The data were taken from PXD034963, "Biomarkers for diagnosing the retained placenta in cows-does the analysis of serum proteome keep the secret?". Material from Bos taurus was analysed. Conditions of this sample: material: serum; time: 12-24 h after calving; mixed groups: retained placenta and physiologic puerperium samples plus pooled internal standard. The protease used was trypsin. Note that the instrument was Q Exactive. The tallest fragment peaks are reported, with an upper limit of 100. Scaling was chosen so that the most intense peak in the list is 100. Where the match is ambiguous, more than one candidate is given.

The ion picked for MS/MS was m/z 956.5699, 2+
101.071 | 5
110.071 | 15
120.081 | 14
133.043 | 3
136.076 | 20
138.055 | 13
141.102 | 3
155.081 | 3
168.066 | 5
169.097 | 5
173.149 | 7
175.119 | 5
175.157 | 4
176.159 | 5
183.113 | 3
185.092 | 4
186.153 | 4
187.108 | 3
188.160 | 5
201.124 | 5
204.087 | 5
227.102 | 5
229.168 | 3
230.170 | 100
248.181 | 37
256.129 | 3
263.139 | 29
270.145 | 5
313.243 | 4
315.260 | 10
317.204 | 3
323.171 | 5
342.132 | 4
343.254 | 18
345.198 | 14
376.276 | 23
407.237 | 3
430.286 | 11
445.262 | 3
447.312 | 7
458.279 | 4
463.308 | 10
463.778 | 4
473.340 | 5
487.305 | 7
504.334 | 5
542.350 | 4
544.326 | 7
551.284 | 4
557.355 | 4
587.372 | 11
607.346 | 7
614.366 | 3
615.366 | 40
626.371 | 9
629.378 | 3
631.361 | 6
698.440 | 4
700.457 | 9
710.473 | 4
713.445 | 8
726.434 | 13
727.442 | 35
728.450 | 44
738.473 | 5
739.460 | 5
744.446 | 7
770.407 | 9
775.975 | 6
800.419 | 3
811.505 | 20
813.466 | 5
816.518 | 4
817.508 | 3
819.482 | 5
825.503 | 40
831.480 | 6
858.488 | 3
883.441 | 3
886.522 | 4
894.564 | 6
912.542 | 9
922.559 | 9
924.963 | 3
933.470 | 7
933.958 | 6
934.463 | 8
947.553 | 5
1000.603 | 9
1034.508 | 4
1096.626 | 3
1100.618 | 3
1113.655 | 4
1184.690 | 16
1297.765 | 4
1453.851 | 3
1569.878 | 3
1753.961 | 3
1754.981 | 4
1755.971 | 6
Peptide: [TMT6plex]-LSGQLPSPSK[TMT6plex]PVPF
Certainty: 99%
PTMs: a TMT 6/10/11-plex tag on the N-terminus and a TMT 6/10/11-plex tag on K10
Formula: C84[13C]8H148N18[15N]2O23
Calculated monoisotopic mass: 1911.1235 Da
Intensity explained: 51%
Bond coverage: 11 of 13
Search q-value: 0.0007
From protein: Protein HP-20 homolog (Q2KIT0)
Species: Bos taurus
Precursor neutral mass: 1911.125 Da
Order not fixed by the main ion series: P8-S9, P13-F14
What each peak is: {"cleaved tag": 230.170, "b5": 728.450, "b4": 615.366, "b6": 825.503, "b10²⁺": 727.442, "y2": 263.139, "b1": 343.254, "y9": 1184.690, "immonium F": 120.081, "internal PSPSK[TMT6plex]": 726.434, "b2": 430.286, "a4": 587.372, "a1": 315.260, "a5": 700.457, "y7": 1000.603, "b7": 912.542, "y8²⁺": 544.326, "b3": 487.305, "b11²⁺": 775.975, "immonium Q": 101.071, "internal PSK[TMT6plex]PV": 738.473, "y6-NH3": 886.522, "internal PSK[TMT6plex]": 542.350, "y5": 816.518, "y10": 1297.765, "b9": 1096.626, "internal SPSK[TMT6plex]": 629.378, "y13": 1569.878}